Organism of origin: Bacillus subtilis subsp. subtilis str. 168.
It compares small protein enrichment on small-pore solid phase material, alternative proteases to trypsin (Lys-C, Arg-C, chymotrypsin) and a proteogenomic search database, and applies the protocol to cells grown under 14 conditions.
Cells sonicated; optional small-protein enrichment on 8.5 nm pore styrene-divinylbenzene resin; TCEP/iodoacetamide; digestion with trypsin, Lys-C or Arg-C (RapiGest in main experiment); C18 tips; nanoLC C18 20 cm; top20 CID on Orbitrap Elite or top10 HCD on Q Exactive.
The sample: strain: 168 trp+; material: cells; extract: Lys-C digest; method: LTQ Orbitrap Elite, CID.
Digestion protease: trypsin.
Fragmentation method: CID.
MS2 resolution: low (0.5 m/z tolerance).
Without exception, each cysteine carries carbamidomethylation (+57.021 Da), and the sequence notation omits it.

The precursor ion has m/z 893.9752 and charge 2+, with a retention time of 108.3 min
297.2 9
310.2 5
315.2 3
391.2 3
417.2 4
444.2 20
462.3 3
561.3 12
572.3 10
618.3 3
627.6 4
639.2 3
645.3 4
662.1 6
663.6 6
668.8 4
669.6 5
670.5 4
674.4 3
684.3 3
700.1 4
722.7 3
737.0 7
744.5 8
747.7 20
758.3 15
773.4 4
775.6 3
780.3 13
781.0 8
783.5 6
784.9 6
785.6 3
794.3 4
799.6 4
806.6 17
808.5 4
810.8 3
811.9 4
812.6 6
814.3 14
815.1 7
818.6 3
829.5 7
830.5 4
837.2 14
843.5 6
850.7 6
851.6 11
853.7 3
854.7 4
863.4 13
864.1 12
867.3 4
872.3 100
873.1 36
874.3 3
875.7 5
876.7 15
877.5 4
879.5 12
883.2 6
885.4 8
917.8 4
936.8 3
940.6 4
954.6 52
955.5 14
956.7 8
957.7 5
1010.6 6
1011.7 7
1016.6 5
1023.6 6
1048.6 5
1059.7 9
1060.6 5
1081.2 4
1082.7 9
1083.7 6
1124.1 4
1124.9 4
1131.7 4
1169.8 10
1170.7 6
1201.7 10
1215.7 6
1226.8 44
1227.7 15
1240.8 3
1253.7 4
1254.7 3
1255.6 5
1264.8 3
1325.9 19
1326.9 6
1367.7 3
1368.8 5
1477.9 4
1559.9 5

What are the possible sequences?
(carb)-AISFVGSKPVGEYVYK (confidence 0.85); alternatively something unlisted (confidence 0.15)

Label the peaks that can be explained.
954.6 y8, 1226.8 y11, 444.2 b4-H2O, 1325.9 y12, 1227.7 y11 M+1, 758.3 y6, 955.5 y8 M+1, 837.2 y15^2, 561.3 b5, 572.3 y4, 1169.8 y10, 1082.7 y9, 297.2 b3-H2O, 885.4 precursor-H2O^2, 1011.7 b10-H2O, 1326.9 y12 M+1, 1170.7 y10 M+1, 1083.7 y9 M+1, 1215.7 b12, 1559.9 y14, 310.2 y2, 1477.9 b14, 462.3 b4, 315.2 b3